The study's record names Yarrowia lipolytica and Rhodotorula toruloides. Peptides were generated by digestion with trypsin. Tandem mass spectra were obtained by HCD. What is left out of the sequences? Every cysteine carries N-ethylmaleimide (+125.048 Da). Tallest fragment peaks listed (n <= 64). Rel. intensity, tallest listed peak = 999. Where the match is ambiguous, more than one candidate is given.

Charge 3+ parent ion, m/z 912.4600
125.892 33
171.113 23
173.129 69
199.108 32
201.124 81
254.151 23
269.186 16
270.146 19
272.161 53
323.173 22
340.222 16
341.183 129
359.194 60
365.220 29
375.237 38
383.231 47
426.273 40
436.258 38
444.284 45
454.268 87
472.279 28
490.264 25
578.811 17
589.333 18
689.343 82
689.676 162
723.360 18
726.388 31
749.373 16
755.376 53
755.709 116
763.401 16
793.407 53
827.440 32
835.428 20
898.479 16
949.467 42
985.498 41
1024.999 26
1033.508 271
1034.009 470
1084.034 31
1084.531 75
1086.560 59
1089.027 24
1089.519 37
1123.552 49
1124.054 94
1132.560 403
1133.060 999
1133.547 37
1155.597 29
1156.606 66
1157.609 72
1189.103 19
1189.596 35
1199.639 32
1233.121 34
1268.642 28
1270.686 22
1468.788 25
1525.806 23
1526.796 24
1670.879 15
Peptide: SLASLPTPACGSGPTALTSATHVDLSR, confident, 99%
Molecular formula: C116H191N33O41S | Mass error: -0.5 ppm | Explained intensity: 75% | Protein: Leucine-rich repeat-containing protein 40 (FGENESH: predicted gene_3.138, A0A0K3CF64) | Residues: 632-658 | Protein's organism: Rhodotorula toruloides | Neutral mass: 2734.358 Da | Residues the ladder does not order: S1-L2, P8-A9, P14-T15, T18-S19, L25-R27
What each peak is:
m/z 173.129: a2
m/z 201.124: b2
m/z 254.151: b3-H2O
m/z 270.146: int. TPA
m/z 272.161: b3
m/z 341.183: b4-H2O
m/z 359.194: b4
m/z 375.237: y3
m/z 383.231: int. PTAL
m/z 444.284: a5
m/z 454.268: b5-H2O
m/z 472.279: b5
m/z 490.264: y4
m/z 589.333: y5
m/z 726.388: y6
m/z 763.401: y15++
m/z 827.440: y7
m/z 835.428: y17++
m/z 898.479: y8
m/z 949.467: y18++
m/z 1024.999: y20-NH3++
m/z 1033.508: y20++
m/z 1034.009: y20++ isotope
m/z 1084.034: y21++
m/z 1084.531: y21++ isotope
m/z 1086.560: y10
m/z 1123.552: b11
m/z 1124.054: y22-NH3++
m/z 1132.560: y22++
m/z 1133.060: y22++ isotope
m/z 1189.103: y23++
m/z 1189.596: y23++ isotope
m/z 1199.639: y11
m/z 1270.686: y12
m/z 1468.788: y14
m/z 1525.806: y15